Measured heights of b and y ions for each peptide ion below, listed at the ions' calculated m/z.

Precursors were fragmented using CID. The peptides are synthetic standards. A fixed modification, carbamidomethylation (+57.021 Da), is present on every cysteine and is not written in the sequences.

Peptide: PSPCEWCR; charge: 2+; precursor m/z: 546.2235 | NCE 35
185.092, int 3 = b2
454.181, int 100 = y6^2+
497.697, int 8 = y7^2+
521.229, int 3 = y3
571.218, int 2 = b5
650.271, int 2 = y4
810.302, int 2 = y5
907.355, int 24 = y6
994.387, int 2 = y7

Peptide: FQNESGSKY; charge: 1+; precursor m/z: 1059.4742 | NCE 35
310.176, int 5 = y2
390.177, int 7 = b3
397.208, int 10 = y3
454.230, int 18 = y4
519.220, int 23 = b4
541.262, int 82 = y5
606.252, int 18 = b5
663.273, int 16 = b6
670.304, int 30 = y6
750.305, int 60 = b7
784.347, int 100 = y7
878.400, int 64 = b8
912.406, int 5 = y8

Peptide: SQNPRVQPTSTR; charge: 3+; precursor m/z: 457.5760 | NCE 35
216.098, int 27 = b2
281.153, int 4 = y5^2+
330.141, int 5 = b3
405.714, int 12 = b7^2+
472.767, int 1 = y8^2+
521.294, int 62 = y9^2+
561.299, int 16 = y5
578.315, int 100 = y10^2+
810.422, int 2 = b7

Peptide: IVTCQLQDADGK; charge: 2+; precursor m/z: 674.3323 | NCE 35
204.134, int 5 = y2
213.160, int 4 = b2
314.207, int 4 = b3
319.161, int 6 = y3
390.198, int 8 = y4
474.238, int 2 = b4
505.225, int 19 = y5
517.732, int 3 = y9^2+
568.256, int 100 = y10^2+
602.297, int 8 = b5
617.790, int 6 = y11^2+
633.284, int 22 = y6
715.381, int 11 = b6
746.368, int 18 = y7
843.439, int 11 = b7
874.427, int 15 = y8
958.466, int 6 = b8
1029.503, int 6 = b9
1034.457, int 17 = y9
1135.505, int 50 = y10
1144.530, int 10 = b10
1201.552, int 3 = b11
1234.573, int 1 = y11

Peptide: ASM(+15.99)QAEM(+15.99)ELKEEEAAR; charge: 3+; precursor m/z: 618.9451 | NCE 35
246.156, int 3 = y2
288.143, int 3 = y5^2+
306.112, int 3 = b3
317.193, int 8 = y3
416.712, int 27 = y7^2+
434.170, int 7 = b4
446.236, int 17 = y4
473.254, int 20 = y8^2+
505.208, int 12 = b5
537.775, int 8 = y9^2+
575.278, int 17 = y5
576.257, int 7 = b10^2+
611.293, int 18 = y10^2+
634.250, int 3 = b6
640.779, int 5 = b11^2+
675.814, int 70 = y11^2+
704.321, int 22 = y6
705.300, int 15 = b12^2+
711.332, int 100 = y12^2+
769.821, int 3 = b13^2+
775.362, int 72 = y13^2+
805.340, int 7 = b14^2+
832.416, int 3 = y7
848.879, int 52 = y14^2+
892.396, int 5 = y15^2+
910.328, int 3 = b8
1023.412, int 10 = b9

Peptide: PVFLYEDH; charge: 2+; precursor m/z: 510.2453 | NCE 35
156.077, int 2 = y1
197.128, int 21 = b2
271.104, int 6 = y2
344.197, int 16 = b3
400.146, int 5 = y3
412.185, int 3 = y6^2+
457.281, int 15 = b4
461.719, int 5 = y7^2+
563.210, int 35 = y4
620.344, int 6 = b5
676.294, int 23 = y5
749.387, int 5 = b6
823.362, int 100 = y6
864.414, int 6 = b7
922.430, int 6 = y7